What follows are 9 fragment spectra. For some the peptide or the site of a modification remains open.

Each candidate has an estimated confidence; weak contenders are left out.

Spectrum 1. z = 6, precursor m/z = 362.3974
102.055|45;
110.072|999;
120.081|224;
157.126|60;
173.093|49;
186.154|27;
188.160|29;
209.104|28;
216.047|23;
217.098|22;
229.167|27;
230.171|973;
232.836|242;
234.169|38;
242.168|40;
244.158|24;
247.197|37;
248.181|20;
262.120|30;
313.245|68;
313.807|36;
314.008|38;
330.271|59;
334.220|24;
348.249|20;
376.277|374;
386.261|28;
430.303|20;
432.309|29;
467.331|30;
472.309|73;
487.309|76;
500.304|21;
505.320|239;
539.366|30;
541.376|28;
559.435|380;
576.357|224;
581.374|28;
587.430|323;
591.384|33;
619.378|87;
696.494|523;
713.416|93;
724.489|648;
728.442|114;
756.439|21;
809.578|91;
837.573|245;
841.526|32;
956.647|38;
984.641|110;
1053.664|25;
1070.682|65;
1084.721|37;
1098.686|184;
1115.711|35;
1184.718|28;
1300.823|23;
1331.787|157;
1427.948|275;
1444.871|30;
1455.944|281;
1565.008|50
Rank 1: (+229.16)-K(+229.16)HIFNK(+229.16)HAEK(+229.16) with an M+1 precursor
Assignment confidence: confident, 99%
Fragment assignments:
102.055|45 (immonium E);
110.072|999 (immonium H);
120.081|224 (immonium F);
157.126|60 (?);
173.093|49 (?);
186.154|27 (?);
188.160|29 (?);
209.104|28 (internal-HA);
216.047|23 (?);
217.098|22 (?);
229.167|27 (?);
230.171|973 (cleaved tag);
232.836|242 (?);
234.169|38 (?);
242.168|40 (b2+++);
244.158|24 (y2-H2O++);
247.197|37 (?);
248.181|20 (?);
262.120|30 (internal-FN);
313.245|68 (?);
313.807|36 (?);
314.008|38 (?);
330.271|59 (?);
334.220|24 (?);
348.249|20 (?);
376.277|374 (y1+);
386.261|28 (?);
430.303|20 (?);
432.309|29 (?);
467.331|30 (?);
472.309|73 (internal-NK(+229.16));
487.309|76 (y2-H2O+);
500.304|21 (?);
505.320|239 (y2+);
539.366|30 (?);
541.376|28 (?);
559.435|380 (a1+);
576.357|224 (y3+);
581.374|28 (?);
587.430|323 (b1+);
591.384|33 (?);
619.378|87 (internal-FNK(+229.16));
696.494|523 (a2+);
713.416|93 (y4+);
724.489|648 (b2+);
728.442|114 (?);
756.439|21 (internal-FNK(+229.16)H);
809.578|91 (a3+);
837.573|245 (b3+);
841.526|32 (?);
956.647|38 (a4+);
984.641|110 (b4+);
1053.664|25 (?);
1070.682|65 (y5+);
1084.721|37 (?);
1098.686|184 (b5+);
1115.711|35 (?);
1184.718|28 (y6+);
1300.823|23 (?);
1331.787|157 (y7+);
1427.948|275 (a6+);
1444.871|30 (y8+);
1455.944|281 (b6+);
1565.008|50 (?)

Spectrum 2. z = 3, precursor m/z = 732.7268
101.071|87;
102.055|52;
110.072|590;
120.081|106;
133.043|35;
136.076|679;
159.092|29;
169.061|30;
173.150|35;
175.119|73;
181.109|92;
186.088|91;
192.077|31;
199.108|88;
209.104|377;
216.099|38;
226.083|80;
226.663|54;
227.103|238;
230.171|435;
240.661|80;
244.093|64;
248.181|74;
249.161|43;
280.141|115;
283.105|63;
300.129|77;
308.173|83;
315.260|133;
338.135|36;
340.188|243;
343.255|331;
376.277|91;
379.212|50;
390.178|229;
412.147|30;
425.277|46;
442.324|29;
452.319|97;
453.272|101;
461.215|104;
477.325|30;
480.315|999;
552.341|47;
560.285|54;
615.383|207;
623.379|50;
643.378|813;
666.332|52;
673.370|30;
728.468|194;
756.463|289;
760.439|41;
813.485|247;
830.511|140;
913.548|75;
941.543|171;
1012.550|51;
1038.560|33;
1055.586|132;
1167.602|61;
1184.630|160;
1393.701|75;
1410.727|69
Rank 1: (+229.16)-IHYIGQNEPELLVAHAY
Assignment confidence: confident, 99%
Fragment assignments:
101.071|87 (immonium Q);
102.055|52 (immonium E);
110.072|590 (immonium H);
120.081|106 (?);
133.043|35 (?);
136.076|679 (immonium Y);
159.092|29 (?);
169.061|30 (?);
173.150|35 (?);
175.119|73 (?);
181.109|92 (internal-AH-CO);
186.088|91 (internal-GQ);
192.077|31 (?);
199.108|88 (internal-EP-CO);
209.104|377 (internal-AH);
216.099|38 (internal-NE-CO);
226.083|80 (internal-NE-H2O);
226.663|54 (?);
227.103|238 (internal-EP);
230.171|435 (cleaved tag);
240.661|80 (b2++);
244.093|64 (internal-NE);
248.181|74 (?);
249.161|43 (?);
280.141|115 (internal-AHA);
283.105|63 (?);
300.129|77 (internal-GQN);
308.173|83 (internal-VAH);
315.260|133 (a1+);
338.135|36 (?);
340.188|243 (internal-PEL);
343.255|331 (b1+);
376.277|91 (?);
379.212|50 (internal-VAHA);
390.178|229 (y3+);
412.147|30 (?);
425.277|46 (?);
442.324|29 (?);
452.319|97 (a2+);
453.272|101 (internal-PELL);
461.215|104 (y4+);
477.325|30 (?);
480.315|999 (b2+);
552.341|47 (internal-PELLV);
560.285|54 (y5+);
615.383|207 (a3+);
623.379|50 (internal-PELLVA);
643.378|813 (b3+);
666.332|52 (?);
673.370|30 (y6+);
728.468|194 (a4+);
756.463|289 (b4+);
760.439|41 (?);
813.485|247 (b5+);
830.511|140 (?);
913.548|75 (a6+);
941.543|171 (b6+);
1012.550|51 (y9+);
1038.560|33 (b7-NH3+);
1055.586|132 (b7+);
1167.602|61 (b8-NH3+);
1184.630|160 (b8+);
1393.701|75 (b10-NH3+);
1410.727|69 (b10+)

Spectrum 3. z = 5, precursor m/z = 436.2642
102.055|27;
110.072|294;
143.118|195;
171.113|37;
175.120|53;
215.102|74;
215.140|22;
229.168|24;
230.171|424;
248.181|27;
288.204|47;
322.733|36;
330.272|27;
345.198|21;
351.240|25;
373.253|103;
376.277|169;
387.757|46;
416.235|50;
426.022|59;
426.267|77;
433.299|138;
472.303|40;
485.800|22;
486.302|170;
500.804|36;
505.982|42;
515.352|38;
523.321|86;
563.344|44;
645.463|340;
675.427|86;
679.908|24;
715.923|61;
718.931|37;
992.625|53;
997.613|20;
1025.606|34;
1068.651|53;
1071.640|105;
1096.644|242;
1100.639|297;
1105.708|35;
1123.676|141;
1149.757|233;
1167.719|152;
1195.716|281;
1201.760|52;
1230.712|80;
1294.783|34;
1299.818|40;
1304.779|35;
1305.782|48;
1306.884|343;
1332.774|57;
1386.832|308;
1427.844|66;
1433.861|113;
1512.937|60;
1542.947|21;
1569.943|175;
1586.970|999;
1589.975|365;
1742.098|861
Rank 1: AVANSRPAK(+229.16)AAVHLEGK(+229.16)
Assignment confidence: leaning, 75%
Fragment assignments:
102.055|27 (immonium E);
110.072|294 (immonium H);
143.118|195 (a2+);
171.113|37 (b2+);
175.120|53 (?);
215.102|74 (?);
215.140|22 (?);
229.168|24 (?);
230.171|424 (cleaved tag);
248.181|27 (?);
288.204|47 (?);
322.733|36 (?);
330.272|27 (?);
345.198|21 (?);
351.240|25 (?);
373.253|103 (?);
376.277|169 (y1+);
387.757|46 (?);
416.235|50 (?);
426.022|59 (?);
426.267|77 (?);
433.299|138 (y2+);
472.303|40 (?);
485.800|22 (?);
486.302|170 (?);
500.804|36 (?);
505.982|42 (?);
515.352|38 (?);
523.321|86 (?);
563.344|44 (?);
645.463|340 (?);
675.427|86 (y4+);
679.908|24 (?);
715.923|61 (?);
718.931|37 (?);
992.625|53 (?);
997.613|20 (?);
1025.606|34 (?);
1068.651|53 (?);
1071.640|105 (?);
1096.644|242 (?);
1100.639|297 (?);
1105.708|35 (?);
1123.676|141 (?);
1149.757|233 (?);
1167.719|152 (a10+);
1195.716|281 (b10+);
1201.760|52 (?);
1230.712|80 (?);
1294.783|34 (?);
1299.818|40 (?);
1304.779|35 (?);
1305.782|48 (?);
1306.884|343 (?);
1332.774|57 (?);
1386.832|308 (?);
1427.844|66 (?);
1433.861|113 (?);
1512.937|60 (?);
1542.947|21 (?);
1569.943|175 (?);
1586.970|999 (?);
1589.975|365 (?);
1742.098|861 (?)

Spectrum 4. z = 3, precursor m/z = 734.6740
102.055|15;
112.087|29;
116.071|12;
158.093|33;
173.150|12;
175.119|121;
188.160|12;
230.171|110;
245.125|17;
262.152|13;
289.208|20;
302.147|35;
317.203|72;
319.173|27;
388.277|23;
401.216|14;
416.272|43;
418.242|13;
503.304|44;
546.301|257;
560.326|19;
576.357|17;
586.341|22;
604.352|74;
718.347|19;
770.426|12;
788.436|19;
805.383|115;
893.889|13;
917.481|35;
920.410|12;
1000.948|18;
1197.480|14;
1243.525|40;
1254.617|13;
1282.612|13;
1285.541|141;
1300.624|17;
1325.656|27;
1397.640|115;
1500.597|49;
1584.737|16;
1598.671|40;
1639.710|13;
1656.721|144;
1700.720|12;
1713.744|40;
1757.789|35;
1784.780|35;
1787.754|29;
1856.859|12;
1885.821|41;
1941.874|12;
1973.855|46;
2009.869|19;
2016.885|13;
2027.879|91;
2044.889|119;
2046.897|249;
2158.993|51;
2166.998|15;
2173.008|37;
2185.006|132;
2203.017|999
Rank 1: no reliable match

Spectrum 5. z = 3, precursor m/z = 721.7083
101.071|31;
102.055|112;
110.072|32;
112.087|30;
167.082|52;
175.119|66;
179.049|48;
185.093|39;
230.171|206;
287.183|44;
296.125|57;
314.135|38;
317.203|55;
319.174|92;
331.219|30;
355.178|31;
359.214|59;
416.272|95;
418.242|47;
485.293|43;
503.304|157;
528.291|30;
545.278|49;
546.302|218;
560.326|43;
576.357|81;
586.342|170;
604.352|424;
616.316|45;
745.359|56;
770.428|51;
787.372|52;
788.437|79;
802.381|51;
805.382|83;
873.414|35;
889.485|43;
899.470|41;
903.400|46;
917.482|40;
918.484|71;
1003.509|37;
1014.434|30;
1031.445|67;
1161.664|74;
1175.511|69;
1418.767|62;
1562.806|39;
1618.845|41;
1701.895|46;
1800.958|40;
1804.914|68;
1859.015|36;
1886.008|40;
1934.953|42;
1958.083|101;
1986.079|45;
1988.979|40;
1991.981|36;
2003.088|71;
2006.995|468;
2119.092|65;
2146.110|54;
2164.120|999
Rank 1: (+229.16)-EGEAEGAETTK(+229.16)RPAVC(+57.02)
Assignment confidence: fairly confident, 90%
Fragment assignments:
101.071|31 (?);
102.055|112 (immonium E);
110.072|32 (?);
112.087|30 (immonium R-NH3);
167.082|52 (?);
175.119|66 (?);
179.049|48 (y1+);
185.093|39 (?);
230.171|206 (cleaved tag);
287.183|44 (?);
296.125|57 (?);
314.135|38 (?);
317.203|55 (?);
319.174|92 (?);
331.219|30 (a1+);
355.178|31 (?);
359.214|59 (b1+);
416.272|95 (?);
418.242|47 (?);
485.293|43 (?);
503.304|157 (?);
528.291|30 (?);
545.278|49 (b3+);
546.302|218 (?);
560.326|43 (?);
576.357|81 (?);
586.342|170 (?);
604.352|424 (?);
616.316|45 (b4+);
745.359|56 (b5+);
770.428|51 (?);
787.372|52 (?);
788.437|79 (?);
802.381|51 (b6+);
805.382|83 (?);
873.414|35 (b7+);
889.485|43 (?);
899.470|41 (b13-NH3++);
903.400|46 (?);
917.482|40 (?);
918.484|71 (?);
1003.509|37 (?);
1014.434|30 (?);
1031.445|67 (?);
1161.664|74 (y8+);
1175.511|69 (?);
1418.767|62 (y11+);
1562.806|39 (?);
1618.845|41 (y13+);
1701.895|46 (?);
1800.958|40 (?);
1804.914|68 (y15+);
1859.015|36 (?);
1886.008|40 (b14+);
1934.953|42 (?);
1958.083|101 (?);
1986.079|45 (?);
1988.979|40 (?);
1991.981|36 (?);
2003.088|71 (?);
2006.995|468 (?);
2119.092|65 (?);
2146.110|54 (?);
2164.120|999 (?)

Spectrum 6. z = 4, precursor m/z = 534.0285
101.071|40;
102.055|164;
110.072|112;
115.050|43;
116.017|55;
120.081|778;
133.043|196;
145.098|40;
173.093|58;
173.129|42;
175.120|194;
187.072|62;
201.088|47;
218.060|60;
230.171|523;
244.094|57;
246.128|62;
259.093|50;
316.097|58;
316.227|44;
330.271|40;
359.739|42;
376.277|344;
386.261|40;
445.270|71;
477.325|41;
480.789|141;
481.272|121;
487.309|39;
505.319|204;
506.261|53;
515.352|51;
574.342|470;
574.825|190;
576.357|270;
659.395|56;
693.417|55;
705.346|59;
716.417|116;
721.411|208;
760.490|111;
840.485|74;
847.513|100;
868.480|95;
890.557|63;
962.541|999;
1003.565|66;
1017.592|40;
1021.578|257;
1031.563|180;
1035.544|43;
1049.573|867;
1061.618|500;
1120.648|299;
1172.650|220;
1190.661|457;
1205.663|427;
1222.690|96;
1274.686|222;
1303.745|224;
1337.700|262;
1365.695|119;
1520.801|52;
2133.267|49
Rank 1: K(+229.16)TDFFIGGEEGM(+15.99)AEK(+229.16)
Assignment confidence: fairly confident, 85%
Fragment assignments:
101.071|40 (?);
102.055|164 (immonium E);
110.072|112 (?);
115.050|43 (?);
116.017|55 (?);
120.081|778 (immonium F);
133.043|196 (?);
145.098|40 (?);
173.093|58 (?);
173.129|42 (?);
175.120|194 (?);
187.072|62 (?);
201.088|47 (?);
218.060|60 (?);
230.171|523 (cleaved tag);
244.094|57 (internal-GGE);
246.128|62 (?);
259.093|50 (?);
316.097|58 (?);
316.227|44 (?);
330.271|40 (a1+);
359.739|42 (?);
376.277|344 (y1+);
386.261|40 (?);
445.270|71 (?);
477.325|41 (?);
480.789|141 (?);
481.272|121 (?);
487.309|39 (y2-H2O+);
505.319|204 (y2+);
506.261|53 (?);
515.352|51 (?);
574.342|470 (b3+);
574.825|190 (?);
576.357|270 (y3+);
659.395|56 (y4-CH4SO+);
693.417|55 (a4+);
705.346|59 (?);
716.417|116 (y5-CH4SO+);
721.411|208 (b4+);
760.490|111 (?);
840.485|74 (a5+);
847.513|100 (?);
868.480|95 (b5+);
890.557|63 (?);
962.541|999 (?);
1003.565|66 (?);
1017.592|40 (?);
1021.578|257 (?);
1031.563|180 (?);
1035.544|43 (?);
1049.573|867 (?);
1061.618|500 (?);
1120.648|299 (?);
1172.650|220 (?);
1190.661|457 (?);
1205.663|427 (?);
1222.690|96 (?);
1274.686|222 (?);
1303.745|224 (?);
1337.700|262 (?);
1365.695|119 (?);
1520.801|52 (?);
2133.267|49 (?)

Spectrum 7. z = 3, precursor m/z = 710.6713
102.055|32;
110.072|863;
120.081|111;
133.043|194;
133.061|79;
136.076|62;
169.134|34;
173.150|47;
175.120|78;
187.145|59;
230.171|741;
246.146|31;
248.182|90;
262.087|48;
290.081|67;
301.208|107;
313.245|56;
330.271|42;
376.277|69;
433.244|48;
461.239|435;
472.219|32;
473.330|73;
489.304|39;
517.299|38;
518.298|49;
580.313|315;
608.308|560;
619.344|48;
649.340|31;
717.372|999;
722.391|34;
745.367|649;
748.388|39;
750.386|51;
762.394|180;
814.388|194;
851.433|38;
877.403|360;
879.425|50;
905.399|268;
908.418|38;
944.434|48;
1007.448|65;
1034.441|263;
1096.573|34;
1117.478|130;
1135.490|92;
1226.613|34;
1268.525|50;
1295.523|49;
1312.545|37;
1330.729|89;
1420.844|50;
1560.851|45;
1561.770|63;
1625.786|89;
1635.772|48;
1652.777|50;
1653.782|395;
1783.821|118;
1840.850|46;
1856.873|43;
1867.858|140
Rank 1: (+229.16)-AC(+57.02)FHC(+57.02)ETC(+57.02)K(+229.16)MTLN
Assignment confidence: confident, 99%
Fragment assignments:
102.055|32 (immonium E);
110.072|863 (immonium H);
120.081|111 (immonium F);
133.043|194 (immonium C(cam));
133.061|79 (y1+);
136.076|62 (?);
169.134|34 (?);
173.150|47 (?);
175.120|78 (?);
187.145|59 (?);
230.171|741 (cleaved tag);
246.146|31 (y2+);
248.182|90 (?);
262.087|48 (internal-TC(+57.02));
290.081|67 (internal-C(+57.02)E);
301.208|107 (b1+);
313.245|56 (?);
330.271|42 (?);
376.277|69 (?);
433.244|48 (a2+);
461.239|435 (b2+);
472.219|32 (?);
473.330|73 (?);
489.304|39 (internal-K(+229.16)M);
517.299|38 (?);
518.298|49 (internal-C(+57.02)K(+229.16));
580.313|315 (a3+);
608.308|560 (b3+);
619.344|48 (internal-TC(+57.02)K(+229.16));
649.340|31 (internal-C(+57.02)K(+229.16)M);
717.372|999 (a4+);
722.391|34 (?);
745.367|649 (b4+);
748.388|39 (internal-ETC(+57.02)K(+229.16));
750.386|51 (internal-TC(+57.02)K(+229.16)M);
762.394|180 (?);
814.388|194 (?);
851.433|38 (?);
877.403|360 (a5+);
879.425|50 (?);
905.399|268 (b5+);
908.418|38 (?);
944.434|48 (?);
1007.448|65 (?);
1034.441|263 (b6+);
1096.573|34 (y7+);
1117.478|130 (b7-H2O+);
1135.490|92 (b7+);
1226.613|34 (?);
1268.525|50 (?);
1295.523|49 (b8+);
1312.545|37 (?);
1330.729|89 (?);
1420.844|50 (?);
1560.851|45 (?);
1561.770|63 (?);
1625.786|89 (?);
1635.772|48 (?);
1652.777|50 (b9+);
1653.782|395 (?);
1783.821|118 (b10+);
1840.850|46 (?);
1856.873|43 (?);
1867.858|140 (b11-NH3+)

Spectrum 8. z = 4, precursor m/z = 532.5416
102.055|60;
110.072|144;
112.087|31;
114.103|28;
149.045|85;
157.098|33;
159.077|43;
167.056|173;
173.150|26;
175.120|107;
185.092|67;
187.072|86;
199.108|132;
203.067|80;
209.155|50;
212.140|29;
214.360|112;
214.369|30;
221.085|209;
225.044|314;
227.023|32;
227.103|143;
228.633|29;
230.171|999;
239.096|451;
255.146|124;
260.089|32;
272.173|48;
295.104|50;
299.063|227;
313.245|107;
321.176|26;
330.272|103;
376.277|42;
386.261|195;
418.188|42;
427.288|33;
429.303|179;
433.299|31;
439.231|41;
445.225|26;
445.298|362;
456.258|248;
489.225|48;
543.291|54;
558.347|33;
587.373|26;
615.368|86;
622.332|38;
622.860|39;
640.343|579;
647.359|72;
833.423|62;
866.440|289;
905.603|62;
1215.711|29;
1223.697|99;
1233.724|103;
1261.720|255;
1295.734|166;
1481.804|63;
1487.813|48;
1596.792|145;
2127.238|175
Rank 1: SK(+229.16)SDGEAK(+229.16)PEPSPSPR
Assignment confidence: confident, 99%
Fragment assignments:
102.055|60 (immonium E);
110.072|144 (?);
112.087|31 (immonium R-NH3);
114.103|28 (?);
149.045|85 (?);
157.098|33 (?);
159.077|43 (?);
167.056|173 (?);
173.150|26 (?);
175.120|107 (y1+);
185.092|67 (?);
187.072|86 (?);
199.108|132 (?);
203.067|80 (?);
209.155|50 (?);
212.140|29 (?);
214.360|112 (?);
214.369|30 (?);
221.085|209 (?);
225.044|314 (?);
227.023|32 (?);
227.103|143 (?);
228.633|29 (y4++);
230.171|999 (cleaved tag);
239.096|451 (?);
255.146|124 (y2-NH3+);
260.089|32 (internal-SDG);
272.173|48 (y2+);
295.104|50 (?);
299.063|227 (?);
313.245|107 (?);
321.176|26 (?);
330.272|103 (?);
376.277|42 (?);
386.261|195 (?);
418.188|42 (?);
427.288|33 (b2-H2O+);
429.303|179 (?);
433.299|31 (?);
439.231|41 (y4-NH3+);
445.225|26 (?);
445.298|362 (b2+);
456.258|248 (y4+);
489.225|48 (?);
543.291|54 (y5+);
558.347|33 (internal-EAK(+229.16));
587.373|26 (?);
615.368|86 (internal-GEAK(+229.16));
622.332|38 (y6-H2O+);
622.860|39 (?);
640.343|579 (y6+);
647.359|72 (b4+);
833.423|62 (b6+);
866.440|289 (y8+);
905.603|62 (?);
1215.711|29 (?);
1223.697|99 (y9+);
1233.724|103 (a8+);
1261.720|255 (b8+);
1295.734|166 (?);
1481.804|63 (?);
1487.813|48 (b10+);
1596.792|145 (?);
2127.238|175 (?)

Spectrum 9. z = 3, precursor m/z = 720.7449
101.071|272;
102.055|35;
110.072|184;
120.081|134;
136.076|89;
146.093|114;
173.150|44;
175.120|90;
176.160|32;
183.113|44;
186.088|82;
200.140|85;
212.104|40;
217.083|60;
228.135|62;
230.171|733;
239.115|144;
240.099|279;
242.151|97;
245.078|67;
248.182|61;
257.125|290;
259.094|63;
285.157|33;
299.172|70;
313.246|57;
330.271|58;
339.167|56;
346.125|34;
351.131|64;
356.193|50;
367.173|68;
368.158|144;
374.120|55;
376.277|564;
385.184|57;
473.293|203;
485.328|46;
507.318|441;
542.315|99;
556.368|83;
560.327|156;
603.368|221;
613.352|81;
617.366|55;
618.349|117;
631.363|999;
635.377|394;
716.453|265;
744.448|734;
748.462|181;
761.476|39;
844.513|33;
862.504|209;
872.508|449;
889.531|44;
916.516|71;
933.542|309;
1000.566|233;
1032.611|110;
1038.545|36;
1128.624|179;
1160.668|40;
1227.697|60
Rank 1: K(+229.16)DSAIQQQVANLQMK(+229.16)
Assignment confidence: confident, 99%
Fragment assignments:
101.071|272 (immonium Q);
102.055|35 (?);
110.072|184 (?);
120.081|134 (?);
136.076|89 (?);
146.093|114 (?);
173.150|44 (?);
175.120|90 (?);
176.160|32 (?);
183.113|44 (?);
186.088|82 (internal-AN);
200.140|85 (internal-QV-CO);
212.104|40 (?);
217.083|60 (?);
228.135|62 (internal-QV);
230.171|733 (cleaved tag);
239.115|144 (?);
240.099|279 (?);
242.151|97 (internal-IQ);
245.078|67 (?);
248.182|61 (?);
257.125|290 (internal-QQ);
259.094|63 (?);
285.157|33 (internal-VAN);
299.172|70 (internal-QVA);
313.246|57 (?);
330.271|58 (a1+);
339.167|56 (?);
346.125|34 (?);
351.131|64 (?);
356.193|50 (internal-QQV);
367.173|68 (?);
368.158|144 (?);
374.120|55 (?);
376.277|564 (y1+);
385.184|57 (internal-QQQ);
473.293|203 (b2+);
485.328|46 (?);
507.318|441 (y2+);
542.315|99 (b3-H2O+);
556.368|83 (?);
560.327|156 (b3+);
603.368|221 (a4+);
613.352|81 (b4-H2O+);
617.366|55 (y3-H2O+);
618.349|117 (y3-NH3+);
631.363|999 (b4+);
635.377|394 (y3+);
716.453|265 (a5+);
744.448|734 (b5+);
748.462|181 (y4+);
761.476|39 (?);
844.513|33 (a6+);
862.504|209 (y5+);
872.508|449 (b6+);
889.531|44 (?);
916.516|71 (y6-NH3+);
933.542|309 (y6+);
1000.566|233 (b7+);
1032.611|110 (y7+);
1038.545|36 (?);
1128.624|179 (b8+);
1160.668|40 (y8+);
1227.697|60 (b9+)

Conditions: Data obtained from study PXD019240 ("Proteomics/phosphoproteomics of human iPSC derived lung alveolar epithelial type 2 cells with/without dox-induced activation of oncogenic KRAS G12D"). organism=Homo sapiens. Digestion was done with trypsin. What were the spectra measured on? Q Exactive HF-X. The software merged each recognised isotope cluster into one peak at charge 1.